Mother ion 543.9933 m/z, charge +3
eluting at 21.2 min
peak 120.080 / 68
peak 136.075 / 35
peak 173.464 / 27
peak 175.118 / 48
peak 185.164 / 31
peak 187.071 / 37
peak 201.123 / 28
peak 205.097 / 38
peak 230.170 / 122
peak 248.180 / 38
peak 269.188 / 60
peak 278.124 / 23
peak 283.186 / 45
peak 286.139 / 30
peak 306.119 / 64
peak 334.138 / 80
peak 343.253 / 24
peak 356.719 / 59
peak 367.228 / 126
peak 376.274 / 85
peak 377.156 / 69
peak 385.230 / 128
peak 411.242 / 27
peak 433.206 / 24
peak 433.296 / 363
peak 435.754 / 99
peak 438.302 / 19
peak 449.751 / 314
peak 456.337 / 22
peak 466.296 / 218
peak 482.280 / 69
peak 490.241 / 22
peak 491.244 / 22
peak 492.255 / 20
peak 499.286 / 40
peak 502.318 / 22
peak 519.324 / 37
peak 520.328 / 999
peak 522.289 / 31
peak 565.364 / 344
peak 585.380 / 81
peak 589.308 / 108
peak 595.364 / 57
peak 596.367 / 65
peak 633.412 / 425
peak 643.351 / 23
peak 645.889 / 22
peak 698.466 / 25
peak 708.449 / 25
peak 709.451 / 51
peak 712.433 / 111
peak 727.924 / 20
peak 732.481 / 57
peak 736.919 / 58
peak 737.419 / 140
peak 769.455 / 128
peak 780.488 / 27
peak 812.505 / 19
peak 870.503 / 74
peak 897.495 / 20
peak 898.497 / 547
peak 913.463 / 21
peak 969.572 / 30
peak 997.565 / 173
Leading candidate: [TMT6plex]-HVVFGEVISGK[TMT6plex]
Probability correct: 99%
Modifications: a TMT 6/10/11-plex tag on the N-terminus and a TMT 6/10/11-plex tag on K11
Molecular formula: C70[13C]8H126N16[15N]2O19
Mass error: -4.6 ppm
Matched intensity: 76%
Bonds covered: 10 of 10
Organism: Chaetomium thermophilum
Precursor neutral mass: 1628.958 Da
Order not fixed by the main ion series: none
Annotation: 376.274 is y1; 433.296 is y2; 520.328 is y3; 633.412 is y4; 732.481 is y5; 367.228 is b1; 466.296 is b2; 565.364 is b3; 283.186 is b3++; 712.433 is b4; 356.719 is b4++; 769.455 is b5; 385.230 is b5++; 898.497 is b6; 449.751 is b6++; 997.565 is b7; 499.286 is b7++; 502.318 is y3-H2O; 438.302 is a2; 870.503 is a6; 969.572 is a7; 187.071 is GE internal; 201.123 is IS internal; 205.097 is FG internal; 286.139 is GEV internal; 334.138 is FGE internal; 433.206 is VFGE internal; 120.080 is imm. F; 230.170 is whole tag
Probable second peptide in the scan: [TMT6plex]-LLEINARPPGYR/3 at m/z 543.32, with 175.118 is y1; 456.337 is b2; 492.255 is y4; 585.380 is b3; 589.308 is y5; 698.466 is b4; 812.505 is b5

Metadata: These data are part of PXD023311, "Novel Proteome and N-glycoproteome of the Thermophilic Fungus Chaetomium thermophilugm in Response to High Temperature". In terms of species, the sample is from Thermochaetoides thermophila. Proteins were subjected to digestion with trypsin. Fragmentation by HCD; spectra measured on Q Exactive Plus.